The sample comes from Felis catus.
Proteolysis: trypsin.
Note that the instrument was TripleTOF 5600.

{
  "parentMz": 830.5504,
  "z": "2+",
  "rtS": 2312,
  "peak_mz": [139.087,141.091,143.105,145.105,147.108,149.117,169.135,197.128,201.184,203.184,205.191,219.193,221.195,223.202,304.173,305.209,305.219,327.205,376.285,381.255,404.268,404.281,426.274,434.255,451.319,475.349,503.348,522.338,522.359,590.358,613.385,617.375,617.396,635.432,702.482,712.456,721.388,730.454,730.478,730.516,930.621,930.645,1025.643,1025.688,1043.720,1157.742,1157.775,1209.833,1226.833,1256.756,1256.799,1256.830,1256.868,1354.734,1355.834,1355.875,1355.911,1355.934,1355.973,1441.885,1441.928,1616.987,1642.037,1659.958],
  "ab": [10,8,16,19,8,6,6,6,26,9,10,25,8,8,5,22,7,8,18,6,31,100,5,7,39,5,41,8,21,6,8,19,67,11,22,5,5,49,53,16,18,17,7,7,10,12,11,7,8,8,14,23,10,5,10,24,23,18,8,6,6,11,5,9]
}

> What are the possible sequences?
[iTRAQ8plex]-VVNIVPVIAK[iTRAQ8plex]
Confidence in the match: 99%

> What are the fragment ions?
[(169.135, "int. VP-CO"), (197.128, "int. VP"), (327.205, "int. VNI"), (376.285, "a1"), (404.281, "b1"), (426.274, "int. VNIV"), (451.319, "y1"), (475.349, "a2"), (503.348, "b2"), (522.359, "y2"), (617.396, "b3"), (635.432, "y3"), (702.482, "a4"), (712.456, "b4-H2O"), (730.478, "b4"), (930.621, "y6"), (1043.720, "y7"), (1157.742, "y8"), (1256.830, "y9")]

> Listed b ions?
b1, b2, b3 and b4.